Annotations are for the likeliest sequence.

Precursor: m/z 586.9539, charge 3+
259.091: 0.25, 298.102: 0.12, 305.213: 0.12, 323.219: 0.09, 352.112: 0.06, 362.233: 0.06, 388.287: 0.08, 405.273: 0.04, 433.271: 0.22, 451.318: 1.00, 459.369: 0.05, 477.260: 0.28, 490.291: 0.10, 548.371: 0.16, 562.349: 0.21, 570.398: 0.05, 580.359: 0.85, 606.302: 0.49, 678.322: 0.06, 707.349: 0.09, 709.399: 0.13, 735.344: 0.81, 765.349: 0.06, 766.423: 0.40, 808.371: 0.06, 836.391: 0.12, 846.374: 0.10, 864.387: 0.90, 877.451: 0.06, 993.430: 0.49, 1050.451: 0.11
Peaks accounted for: y1+ +K(tmtpro) = 451.318, y2+ +E = 580.359, y3+ +E = 709.399, y4+ +G = 766.423, b1+ +(tmtpro)-G = 362.233, b2+ +D = 477.260, b3+ +E = 606.302, b4+ +E = 735.344, b5+ +E = 864.387, b6+ +E = 993.430, b7+ +G = 1050.451, y2-H2O+ = 562.349, y5-H2O+ = 877.451, b5-H2O+ = 846.374, a4+ = 707.349, a5+ = 836.391, internal EE = 259.091, cleaved tag = 305.213
Candidate: (tmtpro)-GDEEEEGEEK(tmtpro)
Confidence: 99%
PTMs: a TMTpro tag on the N-terminus and a TMTpro tag on K10; Elemental formula: C60[13C]14H117N13[15N]4O31; Monoisotopic mass: 1757.8452 Da; Intensity explained: 85%; Backbone bonds with an ion: 9 of 9

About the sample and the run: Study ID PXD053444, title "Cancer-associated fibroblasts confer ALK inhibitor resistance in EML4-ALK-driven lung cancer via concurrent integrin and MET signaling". The origin of the sample is Homo sapiens. Sample conditions: run type: fraction series; extract: whole proteome (no phospho-enrichment); tmt channels: vehicle (DMSO) or ALK inhibitor (AL1), monoculture or coculture with fibroblasts, 4 replicates each; fraction: 19. Protein cleavage by trypsin. MS instrument: Q Exactive.